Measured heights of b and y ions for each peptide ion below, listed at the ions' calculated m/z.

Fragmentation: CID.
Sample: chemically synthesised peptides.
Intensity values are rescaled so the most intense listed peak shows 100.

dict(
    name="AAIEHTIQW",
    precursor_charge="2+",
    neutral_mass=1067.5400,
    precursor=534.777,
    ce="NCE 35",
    moz=[205.097,333.156,432.732,446.240,463.740,522.267,623.315,684.346,736.399,813.389,864.457,926.473],
    relInt=[36.0,18.0,15.0,1.0,10.0,2.0,2.0,2.0,33.0,3.0,100.0,3.0],
    ann=["y1","y2","b8 2+","y3","y7 2+","b5","b6","y5","b7","y6","b8","y7"]
)

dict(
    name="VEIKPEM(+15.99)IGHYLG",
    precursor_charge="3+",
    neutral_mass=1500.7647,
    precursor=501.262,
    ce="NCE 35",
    moz=[229.118,342.202,422.218,470.297,478.760,489.246,516.745,546.267,575.800,580.792,637.334,657.332,659.351,701.855,713.874,843.428,1032.482],
    relInt=[23.0,1.0,4.0,2.0,2.0,2.0,3.0,4.0,7.0,15.0,100.0,14.0,5.0,38.0,8.0,1.0,8.0],
    ann=["b2","b3","b7 2+","b4","b8 2+","y4","y9 2+","y5","b10 2+","y10 2+","y11 2+","b11 2+","y6","y12 2+","b12 2+","b7","y9"]
)

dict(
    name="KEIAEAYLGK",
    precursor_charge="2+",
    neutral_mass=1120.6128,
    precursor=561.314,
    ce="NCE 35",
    moz=[204.134,258.145,317.218,371.229,432.745,442.266,459.750,480.282,488.261,497.266,551.319,571.309,642.346,680.361,751.398,805.409,864.483,918.493,975.515,993.525],
    relInt=[12.0,10.8,12.0,13.3,2.4,7.2,1.2,13.3,2.4,4.8,32.5,6.0,7.2,24.1,54.2,19.3,89.2,19.3,16.9,100.0],
    ann=["y2","b2","y3","b3","y8 2+","b4","b8 2+","y4","b9 2+","y9 2+","y5","b5","b6","y6","y7","b7","y8","b8","b9","y9"]
)

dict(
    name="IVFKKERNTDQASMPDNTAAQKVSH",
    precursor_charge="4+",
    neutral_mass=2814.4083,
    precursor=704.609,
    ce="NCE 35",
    moz=[213.160,243.109,335.188,342.177,360.228,370.706,411.231,421.230,451.285,470.272,478.251,488.323,506.607,508.306,535.765,550.287,558.830,567.262,582.638,584.291,598.331,600.944,616.418,620.981,638.959,649.812,658.995,669.368,680.373,690.992,692.677,693.328,715.891,728.846,734.006,740.405,745.461,759.407,776.705,782.722,792.875,824.927,841.453,850.389,858.443,868.426,873.454,887.454,900.913,901.562,930.967,955.496,957.934,987.989,1035.985,1038.513,1070.522,1074.031,1100.506,1109.550,1164.553,1167.575,1173.579,1231.679,1648.848],
    relInt=[3.0,5.0,4.0,5.0,2.0,8.0,2.0,4.0,3.0,11.0,10.0,5.0,2.0,2.0,1.0,3.0,4.0,4.0,5.0,28.0,14.0,1.0,60.0,4.0,3.0,4.0,10.0,56.0,23.0,6.0,8.0,17.0,18.0,7.0,14.0,34.0,3.0,23.0,21.0,3.0,10.0,100.0,9.0,5.0,30.0,8.0,1.0,62.0,3.0,3.0,52.0,6.0,1.0,27.0,2.0,13.0,2.0,13.0,2.0,9.0,2.0,8.0,10.0,3.0,2.0],
    ann=["b2","y2","y6 2+","y3","b3","y7 2+","b10 3+","y8 2+","b7 2+","y4","y9 2+","b4","b13 3+","b8 2+","y10 2+","b14 3+","b9 2+","y16 3+","b15 3+","y11 2+","y5","y17 3+","b5","b16 3+","y18 3+","y12 2+","b17 3+","y6","b11 2+","y19 3+","b18 3+","y13 2+","b12 2+","y14 2+","y20 3+","y7","b6","b13 2+","y21 3+","b21 3+","y15 2+","b14 2+","y8","y16 2+","b23 3+","y23 3+","b15 2+","b24 3+","y17 2+","b7","b16 2+","y9","y18 2+","b17 2+","y19 2+","b18 2+","y10","b19 2+","y20 2+","b20 2+","y21 2+","y11","b21 2+","b10","b14"]
)

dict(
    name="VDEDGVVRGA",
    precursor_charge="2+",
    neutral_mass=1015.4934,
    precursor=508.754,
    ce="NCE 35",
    moz=[147.076,215.103,303.178,337.185,344.145,402.246,435.719,459.172,464.230,501.314,516.194,558.336,615.262,673.363,714.330,802.405,870.432,917.432,927.453],
    relInt=[1.0,25.0,43.0,2.0,12.0,100.0,18.0,30.0,9.0,11.0,4.0,46.0,31.0,39.0,19.0,49.0,14.0,12.0,1.0],
    ann=["y2","b2","y3","y7 2+","b3","y4","b8 2+","b4","b9 2+","y5","b5","y6","b6","y7","b7","y8","b8","y9","b9"]
)

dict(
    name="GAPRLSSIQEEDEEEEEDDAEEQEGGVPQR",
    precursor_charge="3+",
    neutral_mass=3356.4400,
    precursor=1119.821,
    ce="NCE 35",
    moz=[382.220,400.230,499.299,556.320,613.342,669.368,742.384,782.452,835.879,870.443,900.400,908.877,910.510,964.921,973.398,999.485,1022.435,1039.553,1079.948,1095.433,1128.528,1168.596,1179.988,1199.565,1244.510,1283.623,1288.505,1308.539,1314.592,1373.060,1401.571,1412.665,1429.619,1479.616,1541.708,1558.662,1592.172,1670.750,1799.793],
    relInt=[2.0,38.0,3.0,3.0,11.0,1.0,9.0,5.0,3.0,9.0,5.0,2.0,5.0,5.0,2.0,13.0,7.0,4.0,14.0,2.0,7.0,4.0,9.0,6.0,10.0,3.0,3.0,8.0,4.0,14.0,4.0,3.0,7.0,100.0,2.0,3.0,7.0,1.0,1.0],
    ann=["b4","y3","y4","y5","y6","b7","y7","b8","b15 2+","y8","b16 2+","y16 2+","b9","b17 2+","y17 2+","y9","b18 2+","b10","b19 2+","y19 2+","y10","b11","b21 2+","y11","b22 2+","b12","y22 2+","b23 2+","y12","b24 2+","b25 2+","b13","y13","b27 2+","b14","y14","b29 2+","b15","b16"]
)

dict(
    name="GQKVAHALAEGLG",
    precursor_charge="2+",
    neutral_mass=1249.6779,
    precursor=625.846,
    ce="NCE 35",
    moz=[314.182,375.187,403.238,413.251,438.756,446.225,469.259,484.288,503.277,531.788,533.306,559.309,588.330,597.336,692.384,767.405,805.468,838.442,876.505,937.510,1005.548,1062.569,1065.605],
    relInt=[1.0,3.0,2.0,4.0,5.0,5.0,2.0,8.0,22.0,29.0,13.0,6.0,100.0,8.0,8.0,9.0,14.0,5.0,11.0,4.0,6.0,2.0,2.0],
    ann=["b3","y4","b8 2+","b4","b9 2+","y5","y10 2+","b5","b10 2+","b11 2+","y11 2+","y6","b12 2+","y12 2+","b7","y8","b8","y9","b9","y10","b10","b11","y11"]
)